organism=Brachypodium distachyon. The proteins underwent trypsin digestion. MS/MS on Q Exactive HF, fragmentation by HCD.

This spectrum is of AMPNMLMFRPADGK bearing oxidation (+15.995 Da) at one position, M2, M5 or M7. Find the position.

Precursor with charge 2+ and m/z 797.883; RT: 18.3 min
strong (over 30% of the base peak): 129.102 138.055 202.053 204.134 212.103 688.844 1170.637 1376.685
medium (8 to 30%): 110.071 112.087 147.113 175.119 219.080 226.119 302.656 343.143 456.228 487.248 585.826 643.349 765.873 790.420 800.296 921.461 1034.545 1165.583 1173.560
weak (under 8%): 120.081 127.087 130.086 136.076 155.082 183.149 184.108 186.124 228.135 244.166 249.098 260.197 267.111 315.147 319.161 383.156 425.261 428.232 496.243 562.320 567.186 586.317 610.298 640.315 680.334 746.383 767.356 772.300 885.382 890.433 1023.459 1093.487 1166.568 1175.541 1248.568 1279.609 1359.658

b2 at 219.080, y12++ at 688.844 and y12 at 1376.685 can be matched with the modification on M2, but not with it on M5. M2 fits y12++ at 688.844, y8 at 921.461 and y12 at 1376.685; the alternative, M7, fails to. The location is M2: AM[+15.9949]PNMLMFRPADGK.

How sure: 99%
Explained peaks: 147.113 y1; 204.134 y2; 319.161 y3; 487.248 y5; 643.349 y6; 790.420 y7; 921.461 y8; 1034.545 y9; 1165.583 y10; 640.315 y11++; 1376.685 y12; 688.844 y12++; 219.080 b2; 129.102 y1-H2O; 130.086 y1-NH3; 186.124 y2-H2O; 1359.658 y12-NH3; 680.334 y12-NH3++; 155.082 b2-CH4SO; 610.298 b6-CH4SO; 343.143 int PNM; 456.228 int PNML; 112.087 immonium R-NH3; 120.081 immonium F